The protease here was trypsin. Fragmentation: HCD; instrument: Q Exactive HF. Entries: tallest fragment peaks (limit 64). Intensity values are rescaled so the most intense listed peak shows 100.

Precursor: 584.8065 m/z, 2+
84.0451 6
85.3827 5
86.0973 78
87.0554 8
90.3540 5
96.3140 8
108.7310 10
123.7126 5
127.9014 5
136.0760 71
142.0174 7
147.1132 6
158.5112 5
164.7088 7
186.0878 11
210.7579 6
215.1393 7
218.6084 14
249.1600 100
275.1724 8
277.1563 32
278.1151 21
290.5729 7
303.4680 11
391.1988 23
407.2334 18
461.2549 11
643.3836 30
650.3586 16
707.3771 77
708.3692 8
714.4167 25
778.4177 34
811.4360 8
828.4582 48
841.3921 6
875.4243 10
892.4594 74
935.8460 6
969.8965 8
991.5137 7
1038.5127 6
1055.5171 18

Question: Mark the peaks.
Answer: 147.1132 y1 | 407.2334 y3 | 650.3586 y6 | 707.3771 y7 | 778.4177 y8 | 892.4594 y9 | 1055.5171 y10 | 277.1563 b2 | 391.1988 b3 | 643.3836 y7-CH4SO | 714.4167 y8-CH4SO | 828.4582 y9-CH4SO | 875.4243 y9-NH3 | 249.1600 a2 | 186.0878 int. NA | 278.1151 int. YN | 86.0973 immonium L/I | 87.0554 immonium N | 136.0760 immonium Y

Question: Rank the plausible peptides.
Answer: IYNAGGSVM[Oxidation]IK 99%

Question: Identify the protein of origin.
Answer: Alphabet, isoform E (alph, Q961C5), residues 169 to 179 (other genes whose proteins hold it: 1).

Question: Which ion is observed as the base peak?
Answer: m/z 249.1600 is assigned as a2, that is, the first 2 residues (IY), charge 1+, minus CO.

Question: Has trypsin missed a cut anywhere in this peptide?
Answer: Zero.